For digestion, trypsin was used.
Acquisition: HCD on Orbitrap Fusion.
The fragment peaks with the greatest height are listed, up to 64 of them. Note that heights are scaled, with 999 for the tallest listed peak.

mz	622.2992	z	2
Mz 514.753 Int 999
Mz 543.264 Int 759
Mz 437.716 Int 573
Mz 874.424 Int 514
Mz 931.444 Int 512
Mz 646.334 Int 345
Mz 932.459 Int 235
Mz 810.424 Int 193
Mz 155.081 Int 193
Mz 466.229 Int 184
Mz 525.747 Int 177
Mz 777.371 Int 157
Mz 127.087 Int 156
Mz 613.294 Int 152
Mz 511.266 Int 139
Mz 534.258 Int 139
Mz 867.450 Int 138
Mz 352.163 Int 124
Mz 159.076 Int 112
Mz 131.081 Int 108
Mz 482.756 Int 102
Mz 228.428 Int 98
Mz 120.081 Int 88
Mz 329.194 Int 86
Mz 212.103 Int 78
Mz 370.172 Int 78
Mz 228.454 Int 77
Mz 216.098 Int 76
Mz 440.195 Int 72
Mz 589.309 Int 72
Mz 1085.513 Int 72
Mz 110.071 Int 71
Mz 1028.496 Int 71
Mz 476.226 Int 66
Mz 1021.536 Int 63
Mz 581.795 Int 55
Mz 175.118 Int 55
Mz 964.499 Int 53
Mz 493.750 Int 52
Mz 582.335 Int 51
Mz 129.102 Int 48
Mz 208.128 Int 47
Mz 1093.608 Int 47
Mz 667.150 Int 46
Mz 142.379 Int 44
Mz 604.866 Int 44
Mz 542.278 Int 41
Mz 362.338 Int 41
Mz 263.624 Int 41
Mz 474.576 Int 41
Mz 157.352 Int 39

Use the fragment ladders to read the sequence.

The 2+ precursor at m/z 622.2992 corresponds to a neutral mass of 1242.584 Da.

The y ions, taken from the C-terminus, build up from water plus a proton (19.018):
y1 175.118: +156.100 = R
y3 329.194: +154.076 = a gap that may be G + P (this step gives no order)
y4 476.226: +147.032 = M(+15.99)
y5 589.309: +113.083 = L/I
y6 646.334: +57.025 = G
y7 777.371: +131.037 = M
y8 874.424: +97.053 = P
y9 931.444: +57.020 = G
y10 1028.496: +97.052 = P
y11 1085.513: +57.017 = G
MH+ minus the last y ion: 158.08 = a gap that may be A + S, or G + T (this step gives no order)

The b ions, taken from the N-terminus, build up from a proton (1.007):
b2 159.076: +158.069 = a gap that may be A + S, or G + T (this step gives no order)
b3 216.098: +57.022 = G
b5 370.172: +154.074 = a gap that may be G + P (this step gives no order)

Result: [158.069]GPGPMGLM[Oxidation][154.076]R, incomplete where a mass is shown. Each L may be isoleucine.

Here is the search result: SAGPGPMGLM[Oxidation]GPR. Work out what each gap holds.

SA weighs 158.069, for the gap of 158.069.
GP weighs 154.074, for the gap of 154.076.
Calculated mass 1242.585 Da; observed 1242.584 Da.

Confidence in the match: fairly high, 95%
Ions assigned:
- int GP-CO, 127.087
- a2, 131.081
- int GP, 155.081
- b2, 159.076
- y1, 175.118
- int GPG, 212.103
- b3, 216.098
- y3, 329.194
- b5-H2O, 352.163
- b5, 370.172
- y8 2+, 437.716
- int PGPMG, 440.195
- y9 2+, 466.229
- y4, 476.226
- y10-CH4SO 2+, 482.756
- y11-CH4SO 2+, 511.266
- y10 2+, 514.753
- y11 2+, 543.264
- y6-CH4SO, 582.335
- y5, 589.309
- precursor-H2O 2+, 613.294
- y6, 646.334
- y7, 777.371
- y8-CH4SO, 810.424
- y9-CH4SO, 867.450
- y8, 874.424
- y9, 931.444
- y10-CH4SO, 964.499
- y10, 1028.496
- y11, 1085.513